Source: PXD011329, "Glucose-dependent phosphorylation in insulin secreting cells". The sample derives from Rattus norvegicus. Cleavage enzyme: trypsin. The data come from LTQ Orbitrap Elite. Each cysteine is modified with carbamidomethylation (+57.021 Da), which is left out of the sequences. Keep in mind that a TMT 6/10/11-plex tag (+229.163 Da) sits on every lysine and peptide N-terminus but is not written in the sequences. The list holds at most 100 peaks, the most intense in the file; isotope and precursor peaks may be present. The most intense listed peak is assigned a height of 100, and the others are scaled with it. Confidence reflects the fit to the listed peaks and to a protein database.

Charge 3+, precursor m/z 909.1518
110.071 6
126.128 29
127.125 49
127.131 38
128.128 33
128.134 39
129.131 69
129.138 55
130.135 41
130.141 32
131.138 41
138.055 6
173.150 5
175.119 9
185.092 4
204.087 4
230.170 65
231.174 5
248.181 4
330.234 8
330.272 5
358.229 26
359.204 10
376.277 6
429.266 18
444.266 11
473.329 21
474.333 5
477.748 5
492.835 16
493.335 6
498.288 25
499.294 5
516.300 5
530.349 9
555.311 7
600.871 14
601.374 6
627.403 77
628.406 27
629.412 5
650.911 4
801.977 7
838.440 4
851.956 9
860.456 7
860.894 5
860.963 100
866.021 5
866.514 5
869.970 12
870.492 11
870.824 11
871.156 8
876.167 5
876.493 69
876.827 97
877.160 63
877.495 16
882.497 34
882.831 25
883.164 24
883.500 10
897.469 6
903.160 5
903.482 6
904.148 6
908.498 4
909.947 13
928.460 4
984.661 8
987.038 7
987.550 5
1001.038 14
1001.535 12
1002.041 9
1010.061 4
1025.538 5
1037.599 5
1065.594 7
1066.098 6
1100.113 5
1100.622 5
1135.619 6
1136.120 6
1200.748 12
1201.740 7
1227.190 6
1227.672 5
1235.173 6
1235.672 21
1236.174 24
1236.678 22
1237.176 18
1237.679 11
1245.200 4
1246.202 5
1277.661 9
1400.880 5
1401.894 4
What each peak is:
ion	m/z
y1 +K	376.28
y2 +P	473.33
y3 +G	530.35
y4 +P	627.40
y5 +K	984.66
y5++	492.84
y7 +SE	1200.75
y7++	600.87
y11++	801.98
y18++	1065.59
b1 +Q	358.23
b2 +A	429.27
y19-H3PO4++	1100.11
y20-H3PO4++	1135.62
b3-H3PO4	498.29
b4-H3PO4	555.31
b8-H3PO4	897.47
b17-H3PO4++	1001.04
a1	330.23
prec-H3PO4+++	876.49
prec-NH3+++	903.48
internal-PS	185.09
intact tag	230.17
reporter	126.13
reporter	127.13
reporter	127.13
reporter	128.13
reporter	128.13
reporter	129.13
reporter	129.14
reporter	130.14
reporter	130.14
reporter	131.14
intact tag iso1	231.17
y2 iso1	474.33
y5++ iso1	493.34
b3-H3PO4 iso1	499.29
y7++ iso1	601.37
y4 iso1	628.41
y4 iso2	629.41
prec-H3PO4+++ iso1	876.83
prec-H3PO4+++ iso2	877.16
prec-H3PO4+++ iso3	877.50
b17-H3PO4++ iso1	1001.54
b17-H3PO4++ iso2	1002.04
y18++ iso1	1066.10
y19-H3PO4++ iso1	1100.62
y20-H3PO4++ iso1	1136.12
Best hit: QAS(ph)GPSSAGATTTVSEKPGPK, 65%; or QASGPS(ph)SAGATTTVSEKPGPK, 20%; or QASGPSS(ph)AGATTTVSEKPGPK, 10%
Protein: CAP-Gly domain-containing linker protein 2 (Clip2, O55156) | Location: 48-68 | Organism: Rattus norvegicus | Precursor neutral mass: 2724.434 Da